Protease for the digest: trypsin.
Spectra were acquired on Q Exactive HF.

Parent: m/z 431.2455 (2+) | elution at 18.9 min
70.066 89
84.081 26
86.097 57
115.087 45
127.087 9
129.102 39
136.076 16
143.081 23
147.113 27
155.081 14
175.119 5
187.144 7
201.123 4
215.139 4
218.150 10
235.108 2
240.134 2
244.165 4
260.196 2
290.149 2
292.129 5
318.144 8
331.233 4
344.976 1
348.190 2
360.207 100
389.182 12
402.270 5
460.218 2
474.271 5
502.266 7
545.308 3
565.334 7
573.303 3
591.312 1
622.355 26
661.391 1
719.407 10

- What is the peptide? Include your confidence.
  AAPGYIAAK
Confidence in the match: 99%

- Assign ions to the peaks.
  70.066 immonium P
84.081 immonium K-NH3
86.097 immonium L/I
115.087 a(2)
127.087 int PG-CO
129.102 y(1)-H2O
136.076 immonium Y
143.081 b(2)
147.113 y(1)
155.081 int PG
201.123 y(2)-NH3
218.150 y(2)
240.134 b(3)
318.144 int PGY
348.190 int YIA
360.207 y(7)²⁺
389.182 int APGY
402.270 y(4)
460.218 b(5)
502.266 int PGYIA
545.308 a(6)
565.334 y(5)
573.303 b(6)
622.355 y(6)
719.407 y(7)

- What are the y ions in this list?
  y1, y2, y4, y5, y6 and y7.

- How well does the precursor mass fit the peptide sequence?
  By calculation the m/z is 431.2451, which means an error of +1.0 ppm.

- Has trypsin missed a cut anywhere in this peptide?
  It has none.